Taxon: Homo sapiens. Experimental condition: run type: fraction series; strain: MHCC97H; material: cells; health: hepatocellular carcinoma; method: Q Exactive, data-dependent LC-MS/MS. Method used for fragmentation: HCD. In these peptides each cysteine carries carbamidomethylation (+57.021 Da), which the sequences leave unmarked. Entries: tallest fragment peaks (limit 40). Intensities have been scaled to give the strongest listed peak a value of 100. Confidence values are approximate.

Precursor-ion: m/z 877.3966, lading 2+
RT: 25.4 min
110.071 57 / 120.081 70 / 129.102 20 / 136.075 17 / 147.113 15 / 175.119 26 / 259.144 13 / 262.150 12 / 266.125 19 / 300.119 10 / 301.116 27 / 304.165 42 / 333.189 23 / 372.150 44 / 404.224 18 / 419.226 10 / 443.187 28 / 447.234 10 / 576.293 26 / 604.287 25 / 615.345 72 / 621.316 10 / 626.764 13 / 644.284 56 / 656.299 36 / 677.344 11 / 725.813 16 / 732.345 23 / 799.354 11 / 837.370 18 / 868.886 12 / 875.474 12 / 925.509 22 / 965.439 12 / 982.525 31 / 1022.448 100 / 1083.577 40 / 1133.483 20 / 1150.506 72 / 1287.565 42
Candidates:
  GVFYHQGQCCIAASR, 0.99
Modified residues: only the fixed ones
Theoretical neutral mass: 1752.7824 Da
Matched intensity: 64%
From protein: Aldehyde dehydrogenase 1A1 (ALDH1A1, P00352)
Residues: 294-308
Species: Homo sapiens
Order taken from the database: G1-V2, G7-Q8, C10-I11
Peak assignments:
110.071  immonium H
120.081  immonium F
129.102  a2
136.075  immonium Y
175.119  y1
262.150  y2
266.125  HQ internal
304.165  b3
333.189  y3
404.224  y4
576.293  a5
604.287  b5
644.284  y11^2
677.344  y6
725.813  y12^2
732.345  b6
799.354  y13^2
837.370  y7
868.886  prec-NH3^2
1022.448  y9
1133.483  y10-NH3
1150.506  y10
1287.565  y11